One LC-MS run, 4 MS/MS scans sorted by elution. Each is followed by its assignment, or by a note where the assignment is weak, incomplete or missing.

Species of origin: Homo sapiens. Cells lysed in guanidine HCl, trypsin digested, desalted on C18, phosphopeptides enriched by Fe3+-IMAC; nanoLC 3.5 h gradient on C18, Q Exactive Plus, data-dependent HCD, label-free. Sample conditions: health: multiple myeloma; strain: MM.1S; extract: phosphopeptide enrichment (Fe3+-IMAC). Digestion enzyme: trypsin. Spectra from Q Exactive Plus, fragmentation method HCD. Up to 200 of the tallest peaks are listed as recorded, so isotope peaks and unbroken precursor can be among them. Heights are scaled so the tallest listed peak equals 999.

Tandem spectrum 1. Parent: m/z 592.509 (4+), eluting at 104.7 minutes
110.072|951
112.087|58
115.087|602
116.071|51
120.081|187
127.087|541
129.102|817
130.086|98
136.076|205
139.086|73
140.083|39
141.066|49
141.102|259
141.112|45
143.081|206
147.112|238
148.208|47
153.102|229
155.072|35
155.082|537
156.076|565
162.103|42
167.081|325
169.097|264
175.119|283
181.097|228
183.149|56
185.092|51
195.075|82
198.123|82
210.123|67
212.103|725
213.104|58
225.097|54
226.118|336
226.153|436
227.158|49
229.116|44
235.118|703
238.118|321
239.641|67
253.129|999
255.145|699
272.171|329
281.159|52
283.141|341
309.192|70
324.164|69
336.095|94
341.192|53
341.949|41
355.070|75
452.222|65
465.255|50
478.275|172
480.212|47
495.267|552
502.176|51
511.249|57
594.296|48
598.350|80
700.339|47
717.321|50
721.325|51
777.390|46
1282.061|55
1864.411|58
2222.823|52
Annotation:
| m/z | ion |
|---|---|
| 156.08 | y1 |
| 253.13 | y2 |
| 478.28 | y4 |
| 239.64 | y4^2+ |
| 155.08 | b2 |
| 212.10 | b3 |
| 283.14 | b4 |
| 235.12 | y2-H2O |
| 281.16 | y5-H3PO4^2+ |
| 777.39 | y7-H3PO4 |
| 127.09 | a2 |
| 255.15 | a4 |
| 226.12 | int PGA |
| 336.10 | int PAS[Phospho] |
| 511.25 | int PQGLD |
| 110.07 | imm(H) |
| 213.10 | b3 iso1 |
Likeliest peptide: GPGAPAS[Phospho]PSASHPQGLDTT[Phospho]PKPH
Chance of being right: 0.35
Competing matches: GPGAPAS[Phospho]PSAS[Phospho]HPQGLDTTPKPH (prob. 0.10); GPGAPASPSAS[Phospho]HPQGLDTT[Phospho]PKPH (prob. 0.10); GPGAPASPS[Phospho]ASHPQGLDTT[Phospho]PKPH (prob. 0.10)
Same sequence; the site is what is uncertain.

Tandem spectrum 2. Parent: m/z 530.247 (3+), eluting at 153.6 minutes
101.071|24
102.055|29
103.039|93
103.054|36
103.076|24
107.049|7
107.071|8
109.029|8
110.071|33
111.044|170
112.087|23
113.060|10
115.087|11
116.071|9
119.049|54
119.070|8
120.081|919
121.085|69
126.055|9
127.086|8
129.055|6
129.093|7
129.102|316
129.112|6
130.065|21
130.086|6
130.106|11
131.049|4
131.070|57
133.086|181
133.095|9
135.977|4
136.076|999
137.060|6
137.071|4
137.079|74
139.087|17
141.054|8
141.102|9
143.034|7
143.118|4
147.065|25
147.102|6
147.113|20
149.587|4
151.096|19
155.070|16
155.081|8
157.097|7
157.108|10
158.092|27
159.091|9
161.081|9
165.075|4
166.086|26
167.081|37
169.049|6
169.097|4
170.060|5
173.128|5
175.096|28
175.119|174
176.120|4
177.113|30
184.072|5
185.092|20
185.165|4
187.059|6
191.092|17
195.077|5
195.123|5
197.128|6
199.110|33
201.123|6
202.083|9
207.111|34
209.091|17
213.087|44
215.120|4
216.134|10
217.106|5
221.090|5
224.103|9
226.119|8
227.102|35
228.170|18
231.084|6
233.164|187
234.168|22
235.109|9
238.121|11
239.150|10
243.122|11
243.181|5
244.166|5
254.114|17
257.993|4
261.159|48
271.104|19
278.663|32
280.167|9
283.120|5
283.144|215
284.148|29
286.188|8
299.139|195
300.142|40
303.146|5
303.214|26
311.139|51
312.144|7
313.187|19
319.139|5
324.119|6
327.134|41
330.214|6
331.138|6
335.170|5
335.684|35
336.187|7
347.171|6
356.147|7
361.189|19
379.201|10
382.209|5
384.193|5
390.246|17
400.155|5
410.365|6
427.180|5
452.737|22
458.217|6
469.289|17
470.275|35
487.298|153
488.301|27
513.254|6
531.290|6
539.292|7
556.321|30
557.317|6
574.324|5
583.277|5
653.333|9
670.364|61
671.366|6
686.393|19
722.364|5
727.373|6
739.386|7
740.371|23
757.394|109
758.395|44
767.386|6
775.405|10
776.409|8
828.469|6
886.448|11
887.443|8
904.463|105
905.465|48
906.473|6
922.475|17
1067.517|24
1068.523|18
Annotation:
| m/z | ion |
|---|---|
| 175.12 | y1 |
| 303.21 | y2 |
| 390.25 | y3 |
| 487.30 | y4 |
| 261.16 | b2 |
| 157.11 | y1-H2O |
| 158.09 | y1-NH3 |
| 286.19 | y2-NH3 |
| 469.29 | y4-H2O |
| 470.28 | y4-NH3 |
| 556.32 | y5-H3PO4 |
| 278.66 | y5-H3PO4^2+ |
| 319.14 | y5-NH3^2+ |
| 670.36 | y6-H3PO4 |
| 335.68 | y6-H3PO4^2+ |
| 757.39 | y7-H3PO4 |
| 379.20 | y7-H3PO4^2+ |
| 904.46 | y8-H3PO4 |
| 452.74 | y8-H3PO4^2+ |
| 1067.52 | y9-H3PO4 |
| 233.16 | a2 |
| 157.10 | int PS-CO |
| 167.08 | int PS-H2O |
| 184.07 | int SN-H2O |
| 185.09 | int PS |
| 202.08 | int SN |
| 207.11 | int FS-CO |
| 216.13 | int SK |
| 235.11 | int FS |
| 283.14 | int FY-CO |
| 299.14 | int YY-CO |
| 311.14 | int FY |
| 313.19 | int PSK |
| 327.13 | int YY |
| 112.09 | imm(R-NH3) |
| 120.08 | imm(F) |
| 129.11 | imm(R) |
| 136.08 | imm(Y) |
| 121.09 | imm(F) iso1 |
| 137.08 | imm(Y) iso1 |
| 176.12 | y1 iso1 |
| 234.17 | a2 iso1 |
| 284.15 | int FY-CO iso1 |
| 300.14 | int YY-CO iso1 |
| 312.14 | int FY iso1 |
| 336.19 | y6-H3PO4^2+ iso1 |
| 488.30 | y4 iso1 |
| 671.37 | y6-H3PO4 iso1 |
| 758.40 | y7-H3PO4 iso1 |
| 905.47 | y8-H3PO4 iso1 |
| 906.47 | y8-H3PO4 iso2 |
| 1068.52 | y9-H3PO4 iso1 |
Likeliest peptide: IFYYFSNS[Phospho]PSKR
Chance of being right: 0.99

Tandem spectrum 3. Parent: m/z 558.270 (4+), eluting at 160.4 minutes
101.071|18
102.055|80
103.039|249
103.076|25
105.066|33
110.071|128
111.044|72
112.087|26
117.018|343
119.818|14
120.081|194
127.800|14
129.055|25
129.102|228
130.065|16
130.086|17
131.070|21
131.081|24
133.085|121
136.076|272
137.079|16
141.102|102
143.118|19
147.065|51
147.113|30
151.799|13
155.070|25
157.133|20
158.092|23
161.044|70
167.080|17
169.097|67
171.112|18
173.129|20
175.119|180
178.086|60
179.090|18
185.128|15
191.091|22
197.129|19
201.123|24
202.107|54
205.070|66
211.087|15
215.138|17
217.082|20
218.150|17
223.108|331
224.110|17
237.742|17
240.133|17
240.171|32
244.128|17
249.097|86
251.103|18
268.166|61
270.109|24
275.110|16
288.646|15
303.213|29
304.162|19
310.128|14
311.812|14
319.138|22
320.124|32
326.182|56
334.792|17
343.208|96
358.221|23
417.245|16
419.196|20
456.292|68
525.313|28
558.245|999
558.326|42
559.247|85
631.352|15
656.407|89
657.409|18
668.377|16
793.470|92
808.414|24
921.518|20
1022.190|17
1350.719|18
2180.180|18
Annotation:
| m/z | ion |
|---|---|
| 175.12 | y1 |
| 343.21 | y3 |
| 456.29 | y4 |
| 656.41 | y6 |
| 793.47 | y7 |
| 921.52 | y8 |
| 525.31 | y9^2+ |
| 251.10 | b2 |
| 158.09 | y1-NH3 |
| 326.18 | y3-NH3 |
| 320.12 | b3-H3PO4 |
| 419.20 | b4-H3PO4 |
| 223.11 | a2 |
| 101.07 | imm(Q) |
| 102.06 | imm(E) |
| 110.07 | imm(H) |
| 112.09 | imm(R-NH3) |
| 136.08 | imm(Y) |
| 137.08 | imm(Y) iso1 |
| 224.11 | a2 iso1 |
| 657.41 | y6 iso1 |
Likeliest peptide: SYS[Phospho]VVASEYDKQHSILPAR
Chance of being right: 0.50
Competing matches: SYSVVAS[Phospho]EYDKQHSILPAR (prob. 0.30); SYSVVASEY[Phospho]DKQHSILPAR (prob. 0.15)
Same sequence; the site is what is uncertain.

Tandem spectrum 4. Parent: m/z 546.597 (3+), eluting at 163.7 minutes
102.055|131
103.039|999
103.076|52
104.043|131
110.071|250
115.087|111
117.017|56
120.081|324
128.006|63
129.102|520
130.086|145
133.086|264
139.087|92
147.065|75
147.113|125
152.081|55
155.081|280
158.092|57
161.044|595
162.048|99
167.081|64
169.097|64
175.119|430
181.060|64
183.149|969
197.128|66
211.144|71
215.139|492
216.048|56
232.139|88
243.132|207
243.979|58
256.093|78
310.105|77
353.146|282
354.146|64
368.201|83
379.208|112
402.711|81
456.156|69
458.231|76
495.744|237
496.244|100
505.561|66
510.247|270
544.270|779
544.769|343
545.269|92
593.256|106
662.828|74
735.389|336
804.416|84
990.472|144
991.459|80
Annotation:
| m/z | ion |
|---|---|
| 175.12 | y1 |
| 232.14 | y2 |
| 379.21 | y3 |
| 510.25 | y4 |
| 735.39 | y6 |
| 368.20 | y6^2+ |
| 593.26 | y10^2+ |
| 243.13 | b2 |
| 158.09 | y1-NH3 |
| 804.42 | y7-H3PO4 |
| 402.71 | y7-H3PO4^2+ |
| 990.47 | y9-H3PO4 |
| 495.74 | y9-H3PO4^2+ |
| 544.27 | y10-H3PO4^2+ |
| 215.14 | a2 |
| 102.06 | imm(E) |
| 120.08 | imm(F) |
| 496.24 | y9-H3PO4^2+ iso1 |
| 544.77 | y10-H3PO4^2+ iso1 |
| 545.27 | y10-H3PO4^2+ iso2 |
Likeliest peptide: IEPIPGES[Phospho]PKMFGR
Chance of being right: 0.99